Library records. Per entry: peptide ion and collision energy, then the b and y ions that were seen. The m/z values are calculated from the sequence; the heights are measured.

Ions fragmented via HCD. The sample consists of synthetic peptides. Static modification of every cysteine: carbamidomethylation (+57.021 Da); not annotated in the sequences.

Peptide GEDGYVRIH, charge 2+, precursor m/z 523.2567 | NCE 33
156.077	0.440 <y1>;
187.071	0.510 <b2>;
269.161	0.080 <y2>;
302.098	0.180 <b3>;
344.200	0.060 <y5++>;
359.120	0.050 <b4>;
372.711	0.360 <y6++>;
425.262	0.300 <y3>;
430.225	0.330 <y7++>;
524.330	0.570 <y4>;
687.394	0.300 <y5>;
744.415	0.680 <y6>;
777.353	0.130 <b7>;
859.442	1.000 <y7>;
890.437	0.130 <b8>

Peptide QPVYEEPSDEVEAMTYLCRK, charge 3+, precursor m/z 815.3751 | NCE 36
147.113	0.380 <y1>;
226.119	0.130 <b2>;
303.214	0.080 <y2>;
325.187	0.130 <b3>;
420.723	0.110 <y6++>;
463.245	0.280 <y3>;
576.329	0.360 <y4>;
700.339	0.160 <y11++>;
739.392	0.510 <y5>;
746.336	0.140 <b6>;
801.369	0.080 <y13++>;
840.440	1.000 <y6>;
843.388	0.160 <b7>;
849.895	0.490 <y14++>;
971.480	0.710 <y7>;
1042.517	0.890 <y8>;
1171.560	0.970 <y9>;
1174.490	0.160 <b10>;
1270.628	0.280 <y10>;
1601.730	0.100 <y13>;
1868.789	0.080 <b16>

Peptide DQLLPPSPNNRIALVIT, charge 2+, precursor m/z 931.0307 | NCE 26
233.150	0.020 <y2>;
244.093	0.150 <b2>;
357.177	0.460 <b3>;
470.261	0.150 <b4>;
696.404	1.000 <y13++>;
708.883	0.020 <b13++>;
752.946	0.020 <y14++>;
765.425	0.090 <b14++>;
814.960	0.280 <b15++>;
871.502	0.080 <b16++>;
1110.663	0.020 <y10>;
1294.748	0.020 <y12>;
1391.801	0.220 <y13>

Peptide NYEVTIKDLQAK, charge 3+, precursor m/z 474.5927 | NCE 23
147.113	0.020 <y1>;
218.150	0.010 <y2>;
278.114	0.090 <b2>;
346.208	0.020 <y3>;
351.711	0.060 <y6++>;
407.156	0.020 <b3>;
408.253	0.050 <y7++>;
458.777	0.340 <y8++>;
508.311	0.610 <y9++>;
572.832	1.000 <y10++>;
574.320	0.080 <y5>;
654.364	0.400 <y11++>;
702.414	0.030 <y6>;
916.546	0.020 <y8>

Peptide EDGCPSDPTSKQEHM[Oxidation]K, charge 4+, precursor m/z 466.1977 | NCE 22
367.850	0.250 <y9+++>;
406.192	0.030 <y10+++>;
452.221	0.020 <y7++>;
462.129	0.050 <b4>;
467.554	1.000 <y12+++>;
502.745	0.020 <y8++>;
520.898	0.030 <y13+++>;
551.271	0.350 <y9++>;
608.785	0.120 <y10++>;
652.301	0.030 <y11++>;
700.827	0.070 <y12++>;
761.241	0.030 <b7>

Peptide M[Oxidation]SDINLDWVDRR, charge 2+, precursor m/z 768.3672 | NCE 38
175.119	0.830 <y1>;
235.075	0.250 <b2>;
331.220	0.950 <y2>;
350.102	0.310 <b3>;
423.714	0.050 <y6++>;
446.247	0.040 <y3>;
463.186	0.070 <b4>;
480.257	0.100 <y7++>;
537.278	0.120 <y8++>;
577.229	0.040 <b5>;
593.820	1.000 <y9++>;
651.333	0.140 <y10++>;
690.313	0.060 <b6>;
694.849	0.220 <y11++>;
731.395	0.300 <y5>;
805.340	0.030 <b7>;
846.422	0.060 <y6>;
959.506	0.020 <y7>;
1073.549	0.030 <y8>

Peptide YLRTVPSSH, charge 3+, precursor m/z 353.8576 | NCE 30
156.077	1.000 <y1>;
214.100	0.440 <y4++>;
217.132	0.040 <b3++>;
243.109	0.460 <y2>;
267.655	0.060 <b4++>;
277.155	0.040 <b2>;
330.141	0.500 <y3>;
392.209	0.050 <y7++>;
427.194	0.720 <y4>;
433.256	0.260 <b3>;
448.751	0.150 <y8++>;
534.303	0.370 <b4>;
633.372	0.110 <b5>

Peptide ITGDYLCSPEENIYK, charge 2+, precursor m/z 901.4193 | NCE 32
147.113	0.110 <y1>;
215.139	0.350 <b2>;
272.160	0.020 <b3>;
310.176	0.310 <y2>;
387.187	0.330 <b4>;
423.260	0.080 <y3>;
446.724	0.020 <y7++>;
537.303	0.270 <y4>;
550.251	0.430 <b5>;
570.255	0.020 <y9++>;
663.335	0.090 <b6>;
666.346	0.200 <y5>;
795.388	0.050 <y6>;
823.365	0.030 <b7>;
892.441	0.810 <y7>;
910.398	0.020 <b8>;
979.473	0.810 <y8>;
1139.504	1.000 <y9>;
1252.588	0.460 <y10>;
1379.578	0.020 <b12>;
1415.651	0.160 <y11>;
1530.678	0.050 <y12>;
1587.700	0.170 <y13>;
1688.747	0.040 <y14>

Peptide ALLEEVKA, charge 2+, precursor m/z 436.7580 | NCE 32
185.128	0.550 <b2>;
218.150	0.500 <y2>;
317.218	0.230 <y3>;
344.697	0.080 <y6++>;
446.261	0.200 <y4>;
575.304	0.380 <y5>;
688.388	1.000 <y6>

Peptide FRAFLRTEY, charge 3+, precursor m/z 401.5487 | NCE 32
182.081	1.000 <y1>;
304.177	0.300 <b2>;
375.214	0.340 <b3>;
396.237	0.590 <b6++>;
446.761	0.230 <b7++>;
511.283	0.640 <b8++>;
522.282	0.520 <b4>;
568.273	0.300 <y4>;
635.366	0.160 <b5>;
681.357	0.230 <y5>